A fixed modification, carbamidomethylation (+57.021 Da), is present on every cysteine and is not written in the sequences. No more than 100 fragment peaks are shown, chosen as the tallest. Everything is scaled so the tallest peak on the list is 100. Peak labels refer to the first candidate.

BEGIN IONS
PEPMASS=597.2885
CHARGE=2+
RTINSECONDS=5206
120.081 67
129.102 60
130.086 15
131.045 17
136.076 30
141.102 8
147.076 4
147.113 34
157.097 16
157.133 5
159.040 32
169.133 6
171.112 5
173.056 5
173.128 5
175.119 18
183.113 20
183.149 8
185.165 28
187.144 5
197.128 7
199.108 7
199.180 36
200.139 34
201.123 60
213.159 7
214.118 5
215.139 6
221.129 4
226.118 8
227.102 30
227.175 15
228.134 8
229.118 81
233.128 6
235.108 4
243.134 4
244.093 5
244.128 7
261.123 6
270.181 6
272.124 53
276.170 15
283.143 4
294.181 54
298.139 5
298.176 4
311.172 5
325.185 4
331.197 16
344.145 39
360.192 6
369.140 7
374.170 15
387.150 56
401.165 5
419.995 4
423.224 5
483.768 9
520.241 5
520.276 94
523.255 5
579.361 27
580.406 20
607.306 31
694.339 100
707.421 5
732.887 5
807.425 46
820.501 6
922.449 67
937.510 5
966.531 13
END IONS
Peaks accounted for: imm F 120.081, y1-H2O 129.102, y1-NH3 130.086, a1 131.045, y1 147.113, b1 159.040, internal-IS-CO 173.128, internal-IS-H2O 183.113, internal-PE-CO 199.108, internal-IS 201.123, internal-PE 227.102, internal-ID 229.118, a2 244.128, b2 272.124, y2-H2O 276.170, y2 294.181, b3-H2O 369.140, internal-PEF 374.170, b3 387.150, internal-SSPE 401.165, y3 423.224, y4 520.276, y5 607.306, y6 694.339, y7 807.425, y8 922.449
Match: [+43.0058]-DIDISSPEFK
Conf.: probable
Modifications: carbamylation on the N-terminus; Molecular formula: C52H80N12O20; Calculated monoisotopic mass: 1192.5612 Da; Bonds covered: 9 of 9; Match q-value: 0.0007; Protein match: Neuroblast differentiation-associated protein AHNAK (AHNAK, Q09666); Residues: 172-181; Organism: Homo sapiens; Order taken from the database: none

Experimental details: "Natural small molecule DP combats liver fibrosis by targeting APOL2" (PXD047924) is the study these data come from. organism=Homo sapiens. Experimental condition: strain: LX-2; material: hepatic stellate cells (live-cell labeling); comparison: 10 µM DP-PT probe versus no-probe control. Digestion of the proteins employed trypsin. Fragmentation: HCD; instrument: Q Exactive.